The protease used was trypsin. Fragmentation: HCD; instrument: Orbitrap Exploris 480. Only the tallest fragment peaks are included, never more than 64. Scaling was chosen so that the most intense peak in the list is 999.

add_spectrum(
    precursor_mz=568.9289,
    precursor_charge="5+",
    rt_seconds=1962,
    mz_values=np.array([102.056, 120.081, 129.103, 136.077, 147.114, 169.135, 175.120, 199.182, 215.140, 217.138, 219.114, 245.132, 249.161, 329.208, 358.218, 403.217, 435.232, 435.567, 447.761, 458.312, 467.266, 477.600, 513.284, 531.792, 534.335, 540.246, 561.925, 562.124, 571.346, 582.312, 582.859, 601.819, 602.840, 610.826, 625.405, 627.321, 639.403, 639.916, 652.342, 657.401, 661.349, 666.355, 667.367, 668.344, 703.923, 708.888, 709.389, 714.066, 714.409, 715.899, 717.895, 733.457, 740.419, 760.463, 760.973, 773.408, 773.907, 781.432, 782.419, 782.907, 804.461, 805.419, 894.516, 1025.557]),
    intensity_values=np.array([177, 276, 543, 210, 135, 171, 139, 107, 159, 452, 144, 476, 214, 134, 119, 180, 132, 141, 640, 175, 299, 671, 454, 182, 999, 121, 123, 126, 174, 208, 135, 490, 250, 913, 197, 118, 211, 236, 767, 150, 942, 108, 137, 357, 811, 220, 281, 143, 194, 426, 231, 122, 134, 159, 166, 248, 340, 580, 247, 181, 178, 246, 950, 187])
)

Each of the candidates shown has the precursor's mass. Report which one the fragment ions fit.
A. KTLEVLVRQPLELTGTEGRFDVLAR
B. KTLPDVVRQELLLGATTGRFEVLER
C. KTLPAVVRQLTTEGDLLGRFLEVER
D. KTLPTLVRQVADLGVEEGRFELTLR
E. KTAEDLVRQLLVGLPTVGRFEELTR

Answer: A (KTLEVLVRQPLELTGTEGRFDVLAR).

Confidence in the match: confident, 99%
Matched peaks: 102.06 [immonium E], 120.08 [immonium F], 175.12 [y1], 215.14 [int(TL)], 458.31 [y4], 467.27 [y8^2], 531.79 [y9^2], 534.34 [b9^2], 571.35 [b5], 582.31 [y10^2], 582.86 [b10^2], 601.82 [y11-H2O^2], 610.83 [y11^2], 639.40 [b11^2], 652.34 [y12-H2O^2], 661.35 [y12^2], 703.92 [b12^2], 708.89 [y13-H2O^2], 709.39 [y13-NH3^2], 717.90 [y13^2], 760.46 [b13^2], 773.41 [y14-H2O^2], 773.91 [y14-NH3^2], 782.42 [y14^2]